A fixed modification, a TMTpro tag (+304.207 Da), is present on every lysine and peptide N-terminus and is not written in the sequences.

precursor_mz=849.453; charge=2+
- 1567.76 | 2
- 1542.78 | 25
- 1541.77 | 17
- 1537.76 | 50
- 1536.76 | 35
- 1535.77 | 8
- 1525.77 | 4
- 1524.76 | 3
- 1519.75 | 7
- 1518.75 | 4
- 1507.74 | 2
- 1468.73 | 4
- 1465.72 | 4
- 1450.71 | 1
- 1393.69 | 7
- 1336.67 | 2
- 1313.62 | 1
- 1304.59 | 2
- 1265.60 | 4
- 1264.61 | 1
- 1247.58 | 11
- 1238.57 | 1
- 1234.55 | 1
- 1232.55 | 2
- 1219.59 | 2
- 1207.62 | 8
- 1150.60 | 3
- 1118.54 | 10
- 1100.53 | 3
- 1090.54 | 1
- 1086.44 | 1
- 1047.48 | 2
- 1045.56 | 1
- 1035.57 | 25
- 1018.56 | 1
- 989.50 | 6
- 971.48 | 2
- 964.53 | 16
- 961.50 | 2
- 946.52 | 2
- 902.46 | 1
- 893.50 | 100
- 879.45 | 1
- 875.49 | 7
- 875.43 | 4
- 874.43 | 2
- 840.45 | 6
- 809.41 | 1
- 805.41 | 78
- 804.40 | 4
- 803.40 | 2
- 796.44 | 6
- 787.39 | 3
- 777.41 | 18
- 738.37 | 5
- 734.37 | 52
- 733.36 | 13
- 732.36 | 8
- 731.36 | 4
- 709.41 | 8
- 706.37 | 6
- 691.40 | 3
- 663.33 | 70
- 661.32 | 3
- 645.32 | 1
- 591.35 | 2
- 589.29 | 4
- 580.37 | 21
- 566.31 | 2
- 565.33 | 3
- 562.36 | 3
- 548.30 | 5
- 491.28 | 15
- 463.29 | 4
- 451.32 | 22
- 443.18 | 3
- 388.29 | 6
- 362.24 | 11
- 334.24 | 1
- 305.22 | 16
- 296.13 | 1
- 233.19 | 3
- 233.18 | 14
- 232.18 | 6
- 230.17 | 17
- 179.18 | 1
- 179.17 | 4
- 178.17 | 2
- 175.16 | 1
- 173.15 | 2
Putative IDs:
- GEGDAAPSEEK | 0.99
PTMs: only the fixed ones; Matched intensity: 64%; Bonds covered: 10 of 10; Species: Mus musculus; Order not fixed by the main ion series: none
Marked peaks: {"y5": 893.50, "b6": 805.41, "b4": 663.33, "b5": 734.37, "y7": 1035.57, "y1": 451.32, "y2": 580.37, "a6": 777.41, "y6": 964.53, "intact tag": 305.22, "b2": 491.28, "b1": 362.24, "b10": 1247.58, "b9": 1118.54, "y3": 709.41, "y9": 1207.62, "y5-H2O": 875.49, "y4": 796.44, "a5": 706.37, "p-H2O++": 840.45, "b8": 989.50, "b3": 548.30, "a2": 463.29, "y3-H2O": 691.40, "internal-PSEE": 443.18, "b6-H2O": 787.39, "y2-H2O": 562.36, "y8": 1150.60, "b9-H2O": 1100.53, "y10": 1336.67, "a10": 1219.59, "b8-H2O": 971.48, "y6-H2O": 946.52, "a8": 961.50, "a9": 1090.54, "a1": 334.24, "b4-H2O": 645.32, "b7": 902.46}

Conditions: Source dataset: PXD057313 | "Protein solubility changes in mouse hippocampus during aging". The sample material stems from Mus musculus. Experimental condition: run type: fraction series; material: hippocampus; fraction: 11. Protease used: trypsin. Instrument: Orbitrap Exploris 480; fragmentation: HCD.